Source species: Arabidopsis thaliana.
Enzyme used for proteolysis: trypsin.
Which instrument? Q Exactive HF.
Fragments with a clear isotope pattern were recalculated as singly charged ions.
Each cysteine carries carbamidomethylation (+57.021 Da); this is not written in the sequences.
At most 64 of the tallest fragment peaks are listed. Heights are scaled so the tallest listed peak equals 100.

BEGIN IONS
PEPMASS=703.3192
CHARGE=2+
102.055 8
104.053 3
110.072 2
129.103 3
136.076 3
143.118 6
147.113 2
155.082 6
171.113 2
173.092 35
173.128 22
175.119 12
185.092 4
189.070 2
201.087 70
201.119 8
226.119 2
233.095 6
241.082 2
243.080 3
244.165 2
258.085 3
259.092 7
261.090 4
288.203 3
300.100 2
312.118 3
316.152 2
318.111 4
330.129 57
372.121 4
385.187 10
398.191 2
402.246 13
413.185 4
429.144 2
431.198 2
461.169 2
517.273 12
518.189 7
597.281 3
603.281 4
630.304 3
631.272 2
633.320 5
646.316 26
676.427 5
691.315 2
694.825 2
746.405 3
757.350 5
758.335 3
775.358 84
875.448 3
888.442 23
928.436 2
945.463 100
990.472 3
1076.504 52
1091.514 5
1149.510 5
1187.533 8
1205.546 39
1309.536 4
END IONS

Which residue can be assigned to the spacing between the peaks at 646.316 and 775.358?
The spacing of 129.042 matches glutamate (E), whose residue mass is 129.043.

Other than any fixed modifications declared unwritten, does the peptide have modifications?
No modification to report.

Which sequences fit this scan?
  AEEMGIEEDNIR, very strong, 99%

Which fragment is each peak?
ion	m/z
imm. E	102.055
imm. M	104.053
internal GI-CO	143.118
internal GI	171.113
a2	173.092
y1	175.119
internal MG	189.070
b2	201.087
internal EM-CO	233.095
internal EE-H2O	241.082
internal EM-H2O	243.080
internal EE	259.092
internal EM	261.090
y2	288.203
internal EMG-H2O	300.100
b3-H2O	312.118
internal EMG	318.111
b3	330.129
y3	402.246
internal EMGI	431.198
b4	461.169
y4	517.273
b5	518.189
y10++	603.281
b6	631.272
y5	646.316
y6-H2O	757.350
y6-NH3	758.335
y6	775.358
y7	888.442
y8-NH3	928.436
y8	945.463
y9	1076.504
y10-H2O	1187.533
y10	1205.546